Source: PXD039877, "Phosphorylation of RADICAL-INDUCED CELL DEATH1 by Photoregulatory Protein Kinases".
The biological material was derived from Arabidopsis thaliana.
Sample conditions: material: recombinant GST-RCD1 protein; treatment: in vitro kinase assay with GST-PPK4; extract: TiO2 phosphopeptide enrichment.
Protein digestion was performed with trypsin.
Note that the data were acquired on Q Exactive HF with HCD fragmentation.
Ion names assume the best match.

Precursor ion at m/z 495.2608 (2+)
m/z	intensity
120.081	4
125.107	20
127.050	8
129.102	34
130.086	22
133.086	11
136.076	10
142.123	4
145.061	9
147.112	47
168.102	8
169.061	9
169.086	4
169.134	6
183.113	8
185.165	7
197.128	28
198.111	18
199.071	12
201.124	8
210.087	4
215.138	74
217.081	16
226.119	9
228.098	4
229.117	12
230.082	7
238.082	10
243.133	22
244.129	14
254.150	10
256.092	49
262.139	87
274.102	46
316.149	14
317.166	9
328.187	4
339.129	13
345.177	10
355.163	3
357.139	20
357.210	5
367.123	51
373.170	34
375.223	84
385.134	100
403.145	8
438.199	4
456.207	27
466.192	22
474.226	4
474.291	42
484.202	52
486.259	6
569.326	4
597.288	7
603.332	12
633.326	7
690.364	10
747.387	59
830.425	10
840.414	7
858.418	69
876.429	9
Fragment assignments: 127.050 = int(GS-H2O) | 129.102 = y1-H2O | 130.086 = y1-NH3 | 145.061 = int(GS) | 147.112 = y1 | 199.071 = int(SE-H2O) | 201.124 = int(EV-CO) | 215.138 = a2 | 217.081 = int(SE) | 229.117 = int(EV) | 243.133 = b2 | 244.129 = y2-H2O | 256.092 = int(T[Formyl]GS-H2O) | 262.139 = y2 | 274.102 = int(T[Formyl]GS) | 316.149 = int(SEV) | 328.187 = int(VLD) | 357.210 = y3-H2O | 373.170 = int(GSEV) | 375.223 = y3 | 403.145 = int(T[Formyl]GSE) | 474.291 = y4 | 486.259 = prec-H2O^2+ | 597.288 = b6-H2O | 603.332 = y5 | 690.364 = y6 | 747.387 = y7 | 858.418 = y8-H2O | 876.429 = y8
Proposed sequence: LT[Formyl]GSEVLDK
Probability: 55%
Alternatives: [Formyl]-LTGSEVLDK, 35%
Neutral mass: 988.507 Da